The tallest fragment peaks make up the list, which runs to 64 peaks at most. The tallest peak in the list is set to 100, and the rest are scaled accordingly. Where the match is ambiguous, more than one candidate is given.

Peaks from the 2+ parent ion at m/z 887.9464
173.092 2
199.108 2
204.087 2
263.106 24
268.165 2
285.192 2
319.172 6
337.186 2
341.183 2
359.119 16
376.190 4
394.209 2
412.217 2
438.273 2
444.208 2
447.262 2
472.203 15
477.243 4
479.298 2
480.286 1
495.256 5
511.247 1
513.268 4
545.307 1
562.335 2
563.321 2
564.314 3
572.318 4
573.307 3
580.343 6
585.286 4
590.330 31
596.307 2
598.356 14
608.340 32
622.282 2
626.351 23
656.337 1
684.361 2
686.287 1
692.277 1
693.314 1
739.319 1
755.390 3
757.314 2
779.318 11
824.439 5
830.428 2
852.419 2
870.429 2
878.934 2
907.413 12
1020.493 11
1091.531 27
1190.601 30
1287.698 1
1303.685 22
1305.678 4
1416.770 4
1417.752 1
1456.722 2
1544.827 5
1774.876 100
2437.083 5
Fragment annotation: y3 at 319.172; y6 at 692.277; y7 at 779.318; y8 at 907.413; y9 at 1020.493; y10 at 1091.531; y11 at 1190.601; y12 at 1303.685; y13 at 1416.770; y14 at 1544.827; y15(2+) at 830.428; b3 at 359.119; b4 at 472.203; b5 at 585.286; b6 at 684.361; b7 at 755.390; b13 at 1456.722; a4 at 444.208; p-H2O(2+) at 878.934; p at 1774.876
Interpretation: DDQIIVALKSEEDSGR 99%
Elemental formula: C73H123N21O30; Theoretical neutral mass: 1773.8745 Da; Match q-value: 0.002; Protein: Soluble calcium-activated nucleotidase 1 (CANT1, Q8WVQ1); Residues whose order the peaks leave open: E11-D13, S14-R16

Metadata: The sample originates from Homo sapiens. The sample: strain: C1R.B*07:02; material: B-lymphoblastoid cells; genotype: transfected with HLA-B*07:02; treatment: uninfected; extract: HLA class I peptides immunopurified with W6/32 antibody; fraction: pool 9. No protease digestion was performed before the peptides were measured. Note that the instrument was Q Exactive.